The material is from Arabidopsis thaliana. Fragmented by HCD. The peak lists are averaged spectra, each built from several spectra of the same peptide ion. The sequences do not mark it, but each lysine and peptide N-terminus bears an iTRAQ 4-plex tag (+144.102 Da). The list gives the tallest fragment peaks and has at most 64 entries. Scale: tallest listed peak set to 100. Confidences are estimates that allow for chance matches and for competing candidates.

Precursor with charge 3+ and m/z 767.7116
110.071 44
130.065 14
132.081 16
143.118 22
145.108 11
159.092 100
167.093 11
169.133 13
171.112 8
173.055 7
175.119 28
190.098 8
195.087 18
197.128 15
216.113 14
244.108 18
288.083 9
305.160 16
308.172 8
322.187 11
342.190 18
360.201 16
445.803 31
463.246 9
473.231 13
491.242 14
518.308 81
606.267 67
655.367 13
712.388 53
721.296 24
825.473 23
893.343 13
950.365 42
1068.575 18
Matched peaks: {"175.119": "y1+", "322.187": "y2+", "518.308": "y4+", "655.367": "y5+", "712.388": "y6+", "825.473": "y7+", "1068.575": "y9+", "360.201": "b3+", "491.242": "b4+", "606.267": "b5+", "721.296": "b6+", "893.343": "b8+", "950.365": "b9+", "305.160": "y2-NH3+", "342.190": "b3-H2O+", "473.231": "b4-H2O+", "463.246": "a4+", "143.118": "internal GI-CO", "167.093": "internal GH-CO", "169.133": "internal PV-CO", "171.112": "internal GI", "173.055": "internal N[Deamidated]G", "195.087": "internal GH", "197.128": "internal PV", "216.113": "internal GW-CO", "244.108": "internal GW", "288.083": "internal DN[Deamidated]G", "308.172": "internal LGH", "110.071": "Imm-H", "159.092": "Imm-W", "145.108": "tag ion"}
Rank 1: AGSMDN[Deamidated]GDGIAVGWLGHPVFR
Posterior probability: 99%